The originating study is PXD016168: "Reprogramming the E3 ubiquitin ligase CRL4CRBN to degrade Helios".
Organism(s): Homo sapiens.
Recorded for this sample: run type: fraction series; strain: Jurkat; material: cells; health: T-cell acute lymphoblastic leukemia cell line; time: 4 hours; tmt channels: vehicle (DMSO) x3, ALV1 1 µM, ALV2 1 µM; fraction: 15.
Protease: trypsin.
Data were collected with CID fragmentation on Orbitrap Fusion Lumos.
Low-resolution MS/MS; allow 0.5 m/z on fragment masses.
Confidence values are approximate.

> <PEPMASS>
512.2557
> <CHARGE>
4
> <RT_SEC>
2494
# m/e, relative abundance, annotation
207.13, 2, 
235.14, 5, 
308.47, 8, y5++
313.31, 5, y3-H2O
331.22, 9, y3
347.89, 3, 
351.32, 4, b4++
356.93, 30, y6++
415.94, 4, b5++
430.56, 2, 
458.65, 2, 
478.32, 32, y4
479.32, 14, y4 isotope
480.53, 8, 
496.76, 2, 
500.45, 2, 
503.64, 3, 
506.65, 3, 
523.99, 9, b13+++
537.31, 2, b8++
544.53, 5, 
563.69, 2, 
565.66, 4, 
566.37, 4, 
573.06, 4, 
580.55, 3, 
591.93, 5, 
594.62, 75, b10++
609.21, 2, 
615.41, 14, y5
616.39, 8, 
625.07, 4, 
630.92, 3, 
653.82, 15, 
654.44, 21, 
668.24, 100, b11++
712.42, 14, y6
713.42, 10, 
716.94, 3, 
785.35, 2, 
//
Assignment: (tmt)-RGEEEEGGGGFPHFGVR, probability 0.99
Formula: C86[13C]4H133N26[15N]O28
Calculated mass: 2044.9918 Da
Backbone bonds with an ion: 8 of 16
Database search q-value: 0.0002
Source protein: Elongin BC and Polycomb repressive complex 2-associated protein (EPOP, A6NHQ4)
Neutral mass: 2044.994 Da
Order taken from the database: R1-E4, E6-G8, G15-R17